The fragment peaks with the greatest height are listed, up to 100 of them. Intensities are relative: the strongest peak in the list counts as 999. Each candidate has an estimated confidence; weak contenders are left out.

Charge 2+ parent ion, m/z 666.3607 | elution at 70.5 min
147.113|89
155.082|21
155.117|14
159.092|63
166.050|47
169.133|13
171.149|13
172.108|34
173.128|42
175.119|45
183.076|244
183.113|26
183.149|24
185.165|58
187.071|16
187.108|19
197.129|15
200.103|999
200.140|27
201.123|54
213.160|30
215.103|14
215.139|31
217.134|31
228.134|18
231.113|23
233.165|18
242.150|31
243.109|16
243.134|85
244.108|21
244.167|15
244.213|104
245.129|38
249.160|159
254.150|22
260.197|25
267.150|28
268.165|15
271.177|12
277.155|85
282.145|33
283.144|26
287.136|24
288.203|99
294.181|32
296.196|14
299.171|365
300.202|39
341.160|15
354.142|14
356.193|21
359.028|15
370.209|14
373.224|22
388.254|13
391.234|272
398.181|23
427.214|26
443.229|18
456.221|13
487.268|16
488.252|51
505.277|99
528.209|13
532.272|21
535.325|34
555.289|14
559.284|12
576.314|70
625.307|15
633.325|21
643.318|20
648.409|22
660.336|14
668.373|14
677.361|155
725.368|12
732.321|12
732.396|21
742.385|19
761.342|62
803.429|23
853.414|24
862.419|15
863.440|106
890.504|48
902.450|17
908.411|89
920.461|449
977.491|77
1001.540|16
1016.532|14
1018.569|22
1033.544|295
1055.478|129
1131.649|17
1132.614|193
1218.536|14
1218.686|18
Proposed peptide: AQVLGWTANPFK - 99%
Molecular formula: C63H94N16O16
Calculated mass: 1330.7034 Da
Error: +2.6 ppm
Explained intensity: 66%
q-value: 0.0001
Source protein: Polyadenylate-binding protein, putative (EHI_198750, C4LWS1)
Species: Entamoeba histolytica
Order not shown by the fragments: A1-Q2
Peak assignments: 200.103 = b2, 920.461 = y8, 299.171 = b3, 1033.544 = y9, 391.234 = y3, 183.076 = b2-17, 1132.614 = y10, 677.361 = y6, 863.440 = y7, 505.277 = y4, 147.113 = y1, 277.155 = y2-17, 576.314 = y5, 159.092 = Imm-W, 185.165 = VL-28 internal, 488.252 = y4-17, 245.129 = PF internal, 172.108 = a2, 282.145 = b3-17, 294.181 = y2, 217.134 = PF-28 internal, 213.160 = VL internal, 200.140 = QV-28 internal, 287.136 = TAN internal, 373.224 = y3-18, 244.108 = GW internal, 228.134 = QV internal, 902.450 = y8-18, 487.268 = y4-18, 660.336 = y6-17, 271.177 = a3, 559.284 = y5-17

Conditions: The biological material was derived from Entamoeba histolytica HM-1:IMSS. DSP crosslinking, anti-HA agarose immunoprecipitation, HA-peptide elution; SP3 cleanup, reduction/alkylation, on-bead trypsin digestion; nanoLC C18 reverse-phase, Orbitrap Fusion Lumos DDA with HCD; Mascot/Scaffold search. Sample details: strain: HM-1:IMSS; material: trophozoites; genotype: empty vector (pEhEx-HA mock); treatment: DSP crosslinking; medium: BIS medium; extract: anti-HA co-immunoprecipitation eluate. Cleavage enzyme: trypsin. What were the spectra measured on? Orbitrap Fusion Lumos.